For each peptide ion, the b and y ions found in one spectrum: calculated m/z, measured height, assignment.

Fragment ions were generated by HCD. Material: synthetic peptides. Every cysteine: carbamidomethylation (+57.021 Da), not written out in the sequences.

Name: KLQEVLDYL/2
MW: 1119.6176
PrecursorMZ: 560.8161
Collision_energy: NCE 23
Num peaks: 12
132.102 370 y1
295.165 310 y2
370.245 60 b3
410.192 50 y3
413.737 50 b7^2
495.269 40 b8^2
499.287 40 b4
523.276 50 y4
598.356 190 b5
711.440 220 b6
826.467 999 b7
989.530 729 b8

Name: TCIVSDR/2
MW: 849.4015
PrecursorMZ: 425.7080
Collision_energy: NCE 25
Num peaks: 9
175.119 120 y1
262.086 519 b2
290.146 20 y2
375.184 160 y6^2
377.178 210 y3
474.238 10 b4
476.246 649 y4
589.330 999 y5
749.361 70 y6

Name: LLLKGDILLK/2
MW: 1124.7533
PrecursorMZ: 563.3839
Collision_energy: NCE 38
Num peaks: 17
147.113 819 y1
227.175 999 b2
260.197 480 y2
340.259 70 b3
373.281 200 y3
393.758 210 y7^2
450.300 90 y8^2
468.354 70 b4
486.365 250 y4
506.842 60 y9^2
640.403 849 b6
658.413 899 y6
753.487 629 b7
786.508 709 y7
866.571 200 b8
899.592 539 y8
1012.677 80 y9

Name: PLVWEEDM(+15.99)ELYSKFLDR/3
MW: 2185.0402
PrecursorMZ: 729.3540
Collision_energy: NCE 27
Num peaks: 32
175.119 148 y1
211.144 999 b2
290.146 37 y2
310.213 444 b3
383.216 25 y6^2
403.230 62 y3
464.748 62 y7^2
496.292 74 b4
521.290 62 y8^2
550.298 160 y4
625.334 62 b5
659.329 99 y10^2
678.393 62 y5
716.842 74 y11^2
754.377 25 b6
765.425 197 y6
781.364 173 y12^2
845.885 370 y13^2
869.404 37 b7
928.489 210 y7
938.925 999 y14^2
988.459 863 y15^2
1006.471 25 b16^2
1016.439 25 b8
1041.573 62 y8
1045.001 185 y16^2
1145.482 74 b9
1170.615 37 y9
1258.566 37 b10
1317.651 25 y10
1432.678 25 y11
1561.720 12 y12

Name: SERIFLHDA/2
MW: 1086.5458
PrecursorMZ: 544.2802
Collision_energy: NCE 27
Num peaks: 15
205.082 70 y2
217.082 10 b2
342.141 250 y3
373.183 30 b3
436.243 30 y7^2
442.243 579 b7^2
455.225 50 y4
486.267 30 b4
499.756 999 b8^2
602.293 20 y5
633.336 110 b5
715.377 20 y6
746.420 649 b6
871.478 10 y7
883.478 80 b7

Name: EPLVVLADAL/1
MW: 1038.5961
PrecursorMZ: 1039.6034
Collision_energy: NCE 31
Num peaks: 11
227.103 54 b2
318.166 36 y3
340.187 400 b3
389.203 73 y4
439.255 963 b4
538.324 999 b5
601.356 54 y6
651.408 472 b6
722.445 164 b7
837.472 200 b8
908.509 127 b9

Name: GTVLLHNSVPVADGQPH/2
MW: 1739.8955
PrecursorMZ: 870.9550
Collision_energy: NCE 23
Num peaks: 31
156.077 80 y1
253.130 999 y2
258.145 50 b3
371.229 170 b4
381.188 20 y3
438.210 280 y4
484.313 90 b5
553.237 90 y5
621.372 230 b6
624.274 140 y6
629.302 310 y12^2
685.844 140 y13^2
723.342 10 y7
735.415 150 b7
742.386 130 y14^2
744.894 20 b15^2
791.920 30 y15^2
793.420 40 b16^2
820.395 809 y8
822.447 100 b8
919.463 90 y9
921.515 599 b9
1006.495 160 y10
1117.636 80 b11
1120.538 240 y11
1188.674 40 b12
1257.597 190 y12
1303.700 110 b13
1360.722 20 b14
1370.681 50 y13
1488.781 310 b15

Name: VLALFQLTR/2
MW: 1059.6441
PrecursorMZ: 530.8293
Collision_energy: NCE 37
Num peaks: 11
175.119 120 y1
213.160 619 b2
276.167 70 y2
284.197 250 b3
332.692 20 y5^2
389.251 80 y3
517.309 200 y4
664.378 529 y5
777.462 330 y6
848.499 999 y7
961.583 120 y8